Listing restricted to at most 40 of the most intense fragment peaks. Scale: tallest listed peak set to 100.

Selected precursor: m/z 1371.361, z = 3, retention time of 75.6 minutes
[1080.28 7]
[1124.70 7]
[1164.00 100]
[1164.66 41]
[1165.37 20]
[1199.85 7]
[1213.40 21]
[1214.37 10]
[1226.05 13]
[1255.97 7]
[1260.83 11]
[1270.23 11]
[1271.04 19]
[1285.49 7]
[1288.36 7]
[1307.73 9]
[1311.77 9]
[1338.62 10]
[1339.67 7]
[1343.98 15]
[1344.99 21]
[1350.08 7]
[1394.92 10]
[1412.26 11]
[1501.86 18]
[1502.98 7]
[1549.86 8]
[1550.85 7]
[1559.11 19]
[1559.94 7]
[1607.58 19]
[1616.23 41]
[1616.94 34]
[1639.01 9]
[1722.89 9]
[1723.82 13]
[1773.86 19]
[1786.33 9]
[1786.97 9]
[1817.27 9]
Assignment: IFAFSTDVNDDVTM[Oxidation]N[Deamidated]VPATSLFASAAALTHNATLAVVATK
Reliability: uncertain
Next best: IFAFSTDVNDDVTM[Oxidation]NVPATSLFASAAALTHN[Deamidated]ATLAVVATK - outside chance; IFAFSTDVNDDVTM[Oxidation]NVPATSLFASAAALTHNATLAVVATK as its M+1 isotope - outside chance; IFAFSTDVN[Deamidated]DDVTM[Oxidation]NVPATSLFASAAALTHNATLAVVATK - outside chance
Observed mass: 4111.061 Da
Annotation, taking the likeliest candidate:
[1080.28 7] [none]
[1124.70 7] [y11+]
[1164.00 100] [y24++]
[1164.66 41] [none]
[1165.37 20] [none]
[1199.85 7] [none]
[1213.40 21] [y25++]
[1214.37 10] [none]
[1226.05 13] [none]
[1255.97 7] [none]
[1260.83 11] [none]
[1270.23 11] [none]
[1271.04 19] [y26++]
[1285.49 7] [none]
[1288.36 7] [none]
[1307.73 9] [b25-H2O++ or b12-NH3+]
[1311.77 9] [none]
[1338.62 10] [y13+]
[1339.67 7] [y13+ isotope]
[1343.98 15] [none]
[1344.99 21] [none]
[1350.08 7] [none]
[1394.92 10] [y28++]
[1412.26 11] [none]
[1501.86 18] [y30++]
[1502.98 7] [none]
[1549.86 8] [none]
[1550.85 7] [none]
[1559.11 19] [y31++]
[1559.94 7] [none]
[1607.58 19] [none]
[1616.23 41] [y32++]
[1616.94 34] [none]
[1639.01 9] [y17+]
[1722.89 9] [none]
[1723.82 13] [y34++]
[1773.86 19] [y35++]
[1786.33 9] [none]
[1786.97 9] [none]
[1817.27 9] [y36++]

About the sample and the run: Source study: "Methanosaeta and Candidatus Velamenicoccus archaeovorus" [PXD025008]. Sample conditions: run type: fraction series; organism: Methanosaeta and Candidatus Velamenicoccus archaeovorus (enrichment culture); material: cells; medium: methanogenic medium with limonene as carbon source; extract: 10 000 S pellet (10kS cells); fraction: gel slice 02. The protein sample was treated with trypsin for digestion. Which instrument and fragmentation? LTQ Orbitrap Velos and CID. Fragment masses are of low resolution, good to about 0.5 m/z.